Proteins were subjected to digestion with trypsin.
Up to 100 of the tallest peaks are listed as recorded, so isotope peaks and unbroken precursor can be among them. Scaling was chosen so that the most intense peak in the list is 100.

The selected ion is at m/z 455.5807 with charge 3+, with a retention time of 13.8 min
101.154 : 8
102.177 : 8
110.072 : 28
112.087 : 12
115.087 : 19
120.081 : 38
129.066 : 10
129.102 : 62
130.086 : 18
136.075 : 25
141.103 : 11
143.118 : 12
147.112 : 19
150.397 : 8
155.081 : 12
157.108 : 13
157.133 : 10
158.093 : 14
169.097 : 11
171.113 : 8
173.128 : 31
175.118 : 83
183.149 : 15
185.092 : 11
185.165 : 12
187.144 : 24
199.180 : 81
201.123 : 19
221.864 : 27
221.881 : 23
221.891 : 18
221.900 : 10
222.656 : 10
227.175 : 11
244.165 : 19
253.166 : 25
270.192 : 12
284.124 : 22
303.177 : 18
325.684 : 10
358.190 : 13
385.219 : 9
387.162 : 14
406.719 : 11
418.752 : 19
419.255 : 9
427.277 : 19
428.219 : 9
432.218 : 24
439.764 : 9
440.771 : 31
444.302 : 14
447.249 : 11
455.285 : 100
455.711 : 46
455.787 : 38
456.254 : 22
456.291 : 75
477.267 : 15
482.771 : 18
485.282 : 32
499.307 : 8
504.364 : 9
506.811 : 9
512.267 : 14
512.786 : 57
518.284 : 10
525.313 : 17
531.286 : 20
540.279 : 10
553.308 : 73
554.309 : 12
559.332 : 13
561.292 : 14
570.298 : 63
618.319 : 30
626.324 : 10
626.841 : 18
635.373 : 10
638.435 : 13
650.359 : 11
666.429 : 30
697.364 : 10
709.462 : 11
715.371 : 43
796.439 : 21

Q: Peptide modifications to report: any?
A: Negative.

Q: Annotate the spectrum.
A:
ion	m/z
y1	175.118
y3	303.177
y4	432.218
y5	531.286
y6	618.319
y7	715.371
y7++	358.190
y8++	406.719
y12++	626.324
b2	270.192
b5	553.308
b6	650.359
b6++	325.684
y1-H2O	157.108
y1-NH3	158.093
y7-H2O	697.364
b2-NH3	253.166
a5	525.313
internal PGE	284.124
imm(R-NH3)	112.087
b5 13C	554.309

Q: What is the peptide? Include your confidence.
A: IRPGEPPSVEAGR
Estimated confidence: 0.99
Other candidates: -

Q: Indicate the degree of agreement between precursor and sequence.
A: Error -0.4 ppm vs. calculated m/z 455.5809.

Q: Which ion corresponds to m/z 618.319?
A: It is y6 at m/z 618.319: the last 6 residues (SVEAGR), charge 1+.